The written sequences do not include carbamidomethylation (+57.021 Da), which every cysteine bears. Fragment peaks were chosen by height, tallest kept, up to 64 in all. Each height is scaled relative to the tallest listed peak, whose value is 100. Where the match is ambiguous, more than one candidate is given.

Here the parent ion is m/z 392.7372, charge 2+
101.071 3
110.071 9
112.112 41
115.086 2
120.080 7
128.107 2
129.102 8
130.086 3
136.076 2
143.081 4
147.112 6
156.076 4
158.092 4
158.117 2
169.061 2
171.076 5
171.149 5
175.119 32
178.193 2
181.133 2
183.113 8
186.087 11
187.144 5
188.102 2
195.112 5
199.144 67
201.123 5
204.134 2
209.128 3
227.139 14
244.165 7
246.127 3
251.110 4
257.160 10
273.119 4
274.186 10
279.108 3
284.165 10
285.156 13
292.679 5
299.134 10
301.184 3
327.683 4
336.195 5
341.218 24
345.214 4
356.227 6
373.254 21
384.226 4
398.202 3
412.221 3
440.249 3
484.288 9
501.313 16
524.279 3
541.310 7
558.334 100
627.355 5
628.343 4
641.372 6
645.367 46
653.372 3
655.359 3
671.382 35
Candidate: LNKQGPK 0.50; or INKQGPK 0.50
Measured neutral mass: 783.460 Da
Marked peaks for the leading candidate:
101.071	Imm-Q
129.102	y1-H2O+
130.086	y1-NH3+
147.112	y1+
227.139	y2-NH3+
244.165	y2+
301.184	y3+
327.683	y6-NH3++
336.195	y6++
356.227	b3+
384.226	prec-NH3++
412.221	y4-NH3+
484.288	b4+
524.279	b5-NH3+
541.310	b5+
671.382	y6+

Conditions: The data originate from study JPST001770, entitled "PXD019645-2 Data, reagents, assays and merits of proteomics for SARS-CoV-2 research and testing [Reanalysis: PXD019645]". Proteins were proteolysed with trypsin. These spectra were measured on Orbitrap Fusion Lumos.